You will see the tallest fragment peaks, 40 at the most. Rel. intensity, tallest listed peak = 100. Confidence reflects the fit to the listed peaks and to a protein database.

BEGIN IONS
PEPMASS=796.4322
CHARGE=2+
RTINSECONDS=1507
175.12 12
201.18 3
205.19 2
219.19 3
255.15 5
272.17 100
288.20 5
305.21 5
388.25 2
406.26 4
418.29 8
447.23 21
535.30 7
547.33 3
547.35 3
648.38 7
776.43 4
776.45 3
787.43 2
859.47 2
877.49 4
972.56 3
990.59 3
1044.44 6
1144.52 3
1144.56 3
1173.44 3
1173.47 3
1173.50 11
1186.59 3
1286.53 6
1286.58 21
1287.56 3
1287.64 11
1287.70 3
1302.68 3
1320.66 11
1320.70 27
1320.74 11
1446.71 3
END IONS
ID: [iTRAQ8plex]-TELQTITNDPR
Conf.: secure
Mods: an iTRAQ 8-plex tag on the N-terminus | Chemical formula: C60[13C]7H114N19[15N]O24 | Calculated mass: 1590.8520 Da | Error: -1.4 ppm | Share of listed intensity explained: 56% | Bond coverage: 8 of 10 | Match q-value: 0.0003 | From protein: Collagen type VI alpha 3 chain (COL6A3, A0ABI7X184) | Position in protein: 1375-1385 | Protein's organism: Felis catus | Precursor neutral mass: 1590.850 Da | Order taken from the database: T7-D9
Peaks accounted for:
* 272.17 = y2
* 1320.70 = b9
* 175.12 = y1
* 648.38 = b3
* 535.30 = b2
* 305.21 = cleaved tag
* 255.15 = y2-NH3
* 877.49 = b5
* 406.26 = b1
* 1302.68 = b9-H2O
* 776.45 = b4
* 972.56 = b6-H2O
* 1186.59 = y10
* 990.59 = b6
* 787.43 = precursor-H2O++
* 859.47 = b5-H2O

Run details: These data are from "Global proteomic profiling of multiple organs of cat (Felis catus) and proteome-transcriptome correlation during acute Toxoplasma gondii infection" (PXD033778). Source organism: Felis catus. Recorded for this sample: time: 7 days post-infection. Digest: trypsin. Run on TripleTOF 5600.